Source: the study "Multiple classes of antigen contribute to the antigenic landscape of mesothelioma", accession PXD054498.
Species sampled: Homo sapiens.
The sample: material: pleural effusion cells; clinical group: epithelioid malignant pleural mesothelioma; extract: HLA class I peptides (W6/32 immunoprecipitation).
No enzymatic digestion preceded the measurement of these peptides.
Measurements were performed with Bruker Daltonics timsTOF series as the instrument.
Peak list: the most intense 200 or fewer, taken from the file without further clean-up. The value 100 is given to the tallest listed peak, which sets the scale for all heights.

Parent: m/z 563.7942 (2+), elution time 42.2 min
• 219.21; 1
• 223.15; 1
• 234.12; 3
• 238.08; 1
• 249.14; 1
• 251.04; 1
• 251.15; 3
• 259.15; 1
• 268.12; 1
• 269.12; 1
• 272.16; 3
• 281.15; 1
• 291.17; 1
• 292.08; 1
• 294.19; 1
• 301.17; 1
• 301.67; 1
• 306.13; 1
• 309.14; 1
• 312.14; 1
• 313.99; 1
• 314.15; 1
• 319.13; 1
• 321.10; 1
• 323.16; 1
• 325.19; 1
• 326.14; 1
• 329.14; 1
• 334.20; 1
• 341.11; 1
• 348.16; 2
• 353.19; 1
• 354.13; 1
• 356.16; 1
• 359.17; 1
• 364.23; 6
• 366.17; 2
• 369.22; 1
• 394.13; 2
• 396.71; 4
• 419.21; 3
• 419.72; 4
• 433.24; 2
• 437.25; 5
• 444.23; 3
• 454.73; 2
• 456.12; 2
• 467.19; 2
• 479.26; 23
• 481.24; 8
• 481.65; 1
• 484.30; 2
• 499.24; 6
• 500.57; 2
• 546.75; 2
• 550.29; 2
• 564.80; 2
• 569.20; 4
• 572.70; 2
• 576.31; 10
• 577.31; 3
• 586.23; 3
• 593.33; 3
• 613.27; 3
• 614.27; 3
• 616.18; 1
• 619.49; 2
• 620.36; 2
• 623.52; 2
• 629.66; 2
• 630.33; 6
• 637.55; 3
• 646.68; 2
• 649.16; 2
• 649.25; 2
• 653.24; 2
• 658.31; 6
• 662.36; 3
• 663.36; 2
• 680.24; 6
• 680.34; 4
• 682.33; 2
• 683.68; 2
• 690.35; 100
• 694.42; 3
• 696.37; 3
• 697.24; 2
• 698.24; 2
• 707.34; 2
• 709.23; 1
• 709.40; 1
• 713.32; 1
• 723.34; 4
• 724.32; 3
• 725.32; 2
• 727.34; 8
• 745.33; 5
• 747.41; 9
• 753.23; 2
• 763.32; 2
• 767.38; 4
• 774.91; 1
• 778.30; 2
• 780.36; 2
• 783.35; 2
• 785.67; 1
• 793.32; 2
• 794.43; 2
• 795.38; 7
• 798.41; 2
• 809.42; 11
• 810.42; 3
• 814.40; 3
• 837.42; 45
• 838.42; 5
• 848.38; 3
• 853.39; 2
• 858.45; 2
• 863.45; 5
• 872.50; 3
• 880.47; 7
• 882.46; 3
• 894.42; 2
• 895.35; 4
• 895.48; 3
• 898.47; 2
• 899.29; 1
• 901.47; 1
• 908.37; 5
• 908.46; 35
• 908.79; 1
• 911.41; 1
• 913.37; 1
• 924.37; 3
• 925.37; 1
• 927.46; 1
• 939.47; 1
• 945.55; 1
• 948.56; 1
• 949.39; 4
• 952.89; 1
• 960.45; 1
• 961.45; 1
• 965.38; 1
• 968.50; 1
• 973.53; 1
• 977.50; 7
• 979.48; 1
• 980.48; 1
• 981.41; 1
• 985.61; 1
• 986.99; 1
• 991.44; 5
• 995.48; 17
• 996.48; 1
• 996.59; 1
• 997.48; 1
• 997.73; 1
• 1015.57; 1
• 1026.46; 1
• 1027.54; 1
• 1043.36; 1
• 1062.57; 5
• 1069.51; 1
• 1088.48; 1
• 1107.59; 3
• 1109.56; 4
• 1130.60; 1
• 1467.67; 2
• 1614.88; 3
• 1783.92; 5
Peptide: LHIDPNFASL (0.99)
Molecular formula: C52H79N13O15 | Calculated mass: 1125.5819 Da | Intensity explained: 49% | Bond coverage: 8 of 9 | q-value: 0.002 | Protein match: Peroxisomal multifunctional enzyme type 2 (HSD17B4, P51659) | Protein's organism: Homo sapiens | Precursor neutral mass: 1125.574 Da | Order taken from the database: L1-H2
Assignments:
a(2) 223.15
b(2) 251.15
y(3)-H2O 272.16
internal-PNF 359.17
b(3) 364.23
internal-HID 366.17
b(7)(2+) 419.21
b(8)(2+) 454.73
b(4) 479.26
b(5) 576.31
b(5) isotope 577.31
y(6)-H2O 630.33
a(6) 662.36
a(6) isotope 663.36
b(6) 690.35
a(7) 809.42
a(7) isotope 810.42
b(7) 837.42
b(7) isotope 838.42
a(8) 880.47
b(8) 908.46
b(9) 995.48
b(9) isotope 996.48
b(9) 2nd isotope 997.48